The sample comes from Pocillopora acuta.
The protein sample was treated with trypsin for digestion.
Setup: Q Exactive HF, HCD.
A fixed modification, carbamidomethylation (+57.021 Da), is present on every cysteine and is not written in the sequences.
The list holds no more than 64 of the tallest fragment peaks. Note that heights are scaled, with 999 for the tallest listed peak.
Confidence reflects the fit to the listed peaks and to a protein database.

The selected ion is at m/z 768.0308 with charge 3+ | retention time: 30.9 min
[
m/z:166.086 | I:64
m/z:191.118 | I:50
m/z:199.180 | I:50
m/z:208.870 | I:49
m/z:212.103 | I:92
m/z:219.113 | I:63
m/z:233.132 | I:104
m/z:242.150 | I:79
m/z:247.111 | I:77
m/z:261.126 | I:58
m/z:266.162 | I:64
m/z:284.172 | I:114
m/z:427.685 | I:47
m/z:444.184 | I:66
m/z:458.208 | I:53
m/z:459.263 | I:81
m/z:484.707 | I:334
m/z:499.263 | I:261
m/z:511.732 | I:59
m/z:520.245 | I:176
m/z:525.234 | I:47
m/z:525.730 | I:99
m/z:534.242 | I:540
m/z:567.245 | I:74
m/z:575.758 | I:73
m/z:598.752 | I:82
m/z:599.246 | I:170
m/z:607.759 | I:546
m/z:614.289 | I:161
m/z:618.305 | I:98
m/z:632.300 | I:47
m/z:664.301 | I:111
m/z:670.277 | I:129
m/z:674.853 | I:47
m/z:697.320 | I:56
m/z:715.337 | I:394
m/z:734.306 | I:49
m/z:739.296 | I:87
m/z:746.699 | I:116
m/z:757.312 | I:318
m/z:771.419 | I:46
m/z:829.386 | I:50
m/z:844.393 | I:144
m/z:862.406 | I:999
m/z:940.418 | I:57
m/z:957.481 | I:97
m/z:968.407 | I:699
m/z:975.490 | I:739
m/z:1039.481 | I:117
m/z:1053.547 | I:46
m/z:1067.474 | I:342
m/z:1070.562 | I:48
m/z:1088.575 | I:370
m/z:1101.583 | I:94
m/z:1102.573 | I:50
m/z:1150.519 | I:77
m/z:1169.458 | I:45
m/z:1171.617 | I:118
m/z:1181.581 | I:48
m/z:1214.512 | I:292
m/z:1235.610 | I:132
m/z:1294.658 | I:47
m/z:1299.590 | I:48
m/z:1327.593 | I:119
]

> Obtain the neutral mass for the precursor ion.
From (m/z − 1.00728) × 3 we get 2301.071 Da.

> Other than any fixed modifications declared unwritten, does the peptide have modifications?
Yes, record deamidation on N1 and oxidation on M11.

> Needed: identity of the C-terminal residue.
K = lysine.

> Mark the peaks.
284.172: y2 +HK, 499.263: y5 +GGT, 614.289: y6 +D, 715.337: y7 +T, 862.406: y8 +F, 975.490: y9 +I, 1088.575: y10 +I, 1235.610: y11 +M(+15.99), 618.305: y11 2+, 444.184: b4, 670.277: b6 +PE, 757.312: b7 +S, 427.685: b8 2+ +P, 968.407: b9 +N, 484.707: b9 2+, 1067.474: b10 +V, 534.242: b10 2+, 1214.512: b11 +M(+15.99), 607.759: b11 2+, 1327.593: b12 +I, 664.301: b12 2+, 266.162: y2-H2O, 697.320: y7-H2O, 844.393: y8-H2O, 957.481: y9-H2O, 1070.562: y10-H2O, 1171.617: y11-CH4SO, 739.296: b7-H2O, 525.234: b10-H2O 2+, 525.730: b10-NH3 2+, 1150.519: b11-CH4SO, 598.752: b11-H2O 2+, 599.246: b11-NH3 2+, 940.418: a9, 1039.481: a10, 746.699: prec-CH4SO 3+, 212.103: internal PN, 233.132: internal M(+15.99)I-CO, 247.111: internal VM(+15.99), 261.126: internal M(+15.99)I, 458.208: internal PNVM(+15.99)

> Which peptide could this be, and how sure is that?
{"N(+0.98)GDRPESPNVM(+15.99)IIFTDGGTHK": "98%"}

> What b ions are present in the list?
b4, b6, b7, b8, b9, b10, b11 and b12.

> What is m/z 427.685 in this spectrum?
m/z 427.685 is labelled b8 2+, which refers to the first 8 residues (NGDRPESP), charge 2+.

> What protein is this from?
VWFA domain-containing protein (PMEA_00009234, A0AAU9WQ06, Pocillopora meandrina), residues 122 to 142; number of other genes with the same peptide: 4.

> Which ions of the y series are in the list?
y2, y5, y6, y7, y8, y9, y10 and y11.